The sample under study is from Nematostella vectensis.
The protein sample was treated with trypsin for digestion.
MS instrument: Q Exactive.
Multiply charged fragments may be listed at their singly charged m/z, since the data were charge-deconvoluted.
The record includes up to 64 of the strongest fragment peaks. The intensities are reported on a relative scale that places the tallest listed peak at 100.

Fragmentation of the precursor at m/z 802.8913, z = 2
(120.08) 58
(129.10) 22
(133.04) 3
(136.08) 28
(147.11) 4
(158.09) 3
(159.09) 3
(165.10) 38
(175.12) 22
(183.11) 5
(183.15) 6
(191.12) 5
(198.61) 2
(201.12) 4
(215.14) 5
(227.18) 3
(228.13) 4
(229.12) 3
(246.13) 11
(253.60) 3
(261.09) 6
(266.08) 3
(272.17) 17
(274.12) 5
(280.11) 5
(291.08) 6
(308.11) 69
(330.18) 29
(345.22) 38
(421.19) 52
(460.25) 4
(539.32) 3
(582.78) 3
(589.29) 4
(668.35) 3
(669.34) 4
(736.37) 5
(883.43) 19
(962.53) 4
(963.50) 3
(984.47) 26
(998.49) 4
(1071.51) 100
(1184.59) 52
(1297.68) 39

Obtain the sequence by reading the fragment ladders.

Precursor m/z = 802.8913, charge = 2+, neutral mass = 1603.768 Da.

y series from the C-terminal end, starting value H2O + H+ (19.018):
y1 175.12: +156.10 = R
y3 345.22: +170.10 = perhaps A + V, or G + L/I (order unknown)
y4 460.25: +115.03 = D
y5 589.29: +129.04 = E
y6 736.37: +147.08 = F
y7 883.43: +147.06 = F
y8 984.47: +101.04 = T
y9 1071.51: +87.04 = S
y10 1184.59: +113.08 = L/I
y11 1297.68: +113.09 = L/I
From the last y ion to the whole peptide (MH+): 307.10 = perhaps C(+57.02) + F (order unknown)

b-ion series, N-terminus onward, starting at 1.007 (a proton):
b2 308.11: +307.10 = perhaps C(+57.02) + F (order unknown)
b3 421.19: +113.08 = L/I

Combined: (307.10 Da)LLSTFFED(170.10 Da)R. These steps give only the mass of each gap. Leu and Ile weigh the same, so both are written L.

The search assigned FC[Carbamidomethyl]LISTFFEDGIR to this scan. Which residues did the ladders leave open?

307.10 = FC[Carbamidomethyl] (calculated 307.099)
170.10 = GI (calculated 170.106)
Peptide mass: 1603.770 Da (calculated).

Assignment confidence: almost certain
What each peak is:
1071.51  y9
308.11  b2
120.08  Imm-F
421.19  b3
1184.59  y10
1297.68  y11
345.22  y3
984.47  y8
175.12  y1
883.43  y7
246.13  int. C[Carbamidomethyl]L-CO
736.37  y6
183.11  int. IS-H2O
280.11  a2
274.12  int. C[Carbamidomethyl]L
460.25  y4
589.29  y5
201.12  int. IS
998.49  b8-H2O
227.18  int. LI
133.04  Imm-C(cam)
158.09  y1-NH3